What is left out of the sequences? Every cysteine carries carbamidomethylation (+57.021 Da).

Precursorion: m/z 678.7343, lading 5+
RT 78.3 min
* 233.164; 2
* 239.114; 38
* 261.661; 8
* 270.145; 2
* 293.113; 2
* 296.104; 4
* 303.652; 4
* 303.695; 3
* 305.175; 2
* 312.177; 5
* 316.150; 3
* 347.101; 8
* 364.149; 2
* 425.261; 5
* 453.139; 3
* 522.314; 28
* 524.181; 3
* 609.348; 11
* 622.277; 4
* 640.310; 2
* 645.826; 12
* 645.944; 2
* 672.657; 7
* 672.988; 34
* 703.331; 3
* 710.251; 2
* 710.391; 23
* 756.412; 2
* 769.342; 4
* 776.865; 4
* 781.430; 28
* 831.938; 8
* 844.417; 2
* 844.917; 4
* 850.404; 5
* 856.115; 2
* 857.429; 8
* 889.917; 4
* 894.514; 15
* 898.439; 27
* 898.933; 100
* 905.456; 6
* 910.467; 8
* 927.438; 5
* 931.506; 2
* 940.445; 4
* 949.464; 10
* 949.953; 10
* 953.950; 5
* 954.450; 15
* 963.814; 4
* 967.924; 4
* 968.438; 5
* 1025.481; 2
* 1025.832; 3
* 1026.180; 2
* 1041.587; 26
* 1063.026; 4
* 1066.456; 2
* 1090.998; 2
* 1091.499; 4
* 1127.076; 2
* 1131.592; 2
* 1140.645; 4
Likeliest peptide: SDIDACYEALKDAKFPQCHVFIATSPIHR
Match confidence: 90%
Also possible: nothing close
Molecular formula: C150H229N41O45S2
Monoisotopic mass: 3388.6333 Da
Mass error: +0.5 ppm
Matched intensity: 34%
Bond coverage: 11 of 28
Precursor neutral mass: 3388.635 Da
Order not shown by the fragments: S1-I3, D4-K14, F15-H19, H28-R29
Assignments:
- y4^2, 261.661
- y5^2, 305.175
- y2, 312.177
- b3, 316.150
- int(DAC), 347.101
- int(YEA), 364.149
- y3, 425.261
- int(CYE), 453.139
- y4, 522.314
- int(ACYE), 524.181
- y5, 609.348
- int(PQCHV), 622.277
- y6, 710.391
- int(PQCHVF), 769.342
- y7, 781.430
- y8, 894.514
- y15^2, 905.456
- b17-NH3^2, 968.438
- y9, 1041.587
- y10, 1140.645

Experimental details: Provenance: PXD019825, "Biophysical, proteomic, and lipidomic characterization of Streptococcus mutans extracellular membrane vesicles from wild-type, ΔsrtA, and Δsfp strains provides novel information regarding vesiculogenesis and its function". Sample source (organism): Streptococcus mutans serotype C. Sample conditions: material: cytoplasmic membrane; medium: Terleckyj defined medium; genotype: wild type. The digest was prepared with trypsin. The measurements were made on Q Exactive HF.